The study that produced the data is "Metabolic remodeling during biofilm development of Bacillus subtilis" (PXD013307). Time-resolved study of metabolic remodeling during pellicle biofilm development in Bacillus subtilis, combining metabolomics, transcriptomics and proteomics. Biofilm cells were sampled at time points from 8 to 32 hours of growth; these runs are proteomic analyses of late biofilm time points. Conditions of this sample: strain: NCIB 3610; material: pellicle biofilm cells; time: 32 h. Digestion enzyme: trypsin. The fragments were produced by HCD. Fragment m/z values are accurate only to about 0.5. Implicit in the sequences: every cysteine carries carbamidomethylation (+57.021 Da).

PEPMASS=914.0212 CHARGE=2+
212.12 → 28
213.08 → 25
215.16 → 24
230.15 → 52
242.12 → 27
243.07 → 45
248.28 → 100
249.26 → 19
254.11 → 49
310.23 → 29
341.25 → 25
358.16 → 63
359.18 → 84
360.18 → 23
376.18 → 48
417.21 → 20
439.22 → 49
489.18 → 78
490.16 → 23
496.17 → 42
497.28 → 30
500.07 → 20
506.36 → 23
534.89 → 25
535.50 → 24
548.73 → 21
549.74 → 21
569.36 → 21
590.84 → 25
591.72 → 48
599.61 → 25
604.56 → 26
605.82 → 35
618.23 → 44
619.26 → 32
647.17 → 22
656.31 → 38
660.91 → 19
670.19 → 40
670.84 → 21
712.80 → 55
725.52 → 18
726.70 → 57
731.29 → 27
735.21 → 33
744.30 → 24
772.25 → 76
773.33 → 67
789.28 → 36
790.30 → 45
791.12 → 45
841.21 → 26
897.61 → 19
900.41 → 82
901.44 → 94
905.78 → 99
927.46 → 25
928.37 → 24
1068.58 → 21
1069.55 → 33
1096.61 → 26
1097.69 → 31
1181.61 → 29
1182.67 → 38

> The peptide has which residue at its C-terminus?
Lysine, i.e. K.

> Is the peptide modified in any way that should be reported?
None.

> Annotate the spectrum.
376.18 (y3) | 489.18 (y4) | 618.23 (y5) | 731.29 (y6) | 927.46 (y8) | 254.11 (b2) | 496.17 (b4) | 772.25 (b6) | 900.41 (b7) | 1096.61 (b9) | 548.73 (b9^2+) | 744.30 (a6) | 1068.58 (a9) | 1181.61 (a10) | 490.16 (y4 isotope)

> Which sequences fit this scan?
PRLEFEKPVIELQTK (near certain, 99%)

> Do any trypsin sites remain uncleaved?
Yes: after R2 (1 in all).

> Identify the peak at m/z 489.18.
m/z: 489.18 | Ion: y4 | Description: the last 4 residues (LQTK), charge 1+

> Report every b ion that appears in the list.
b2, b4, b6, b7 and b9.

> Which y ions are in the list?
y3, y4, y5, y6 and y8.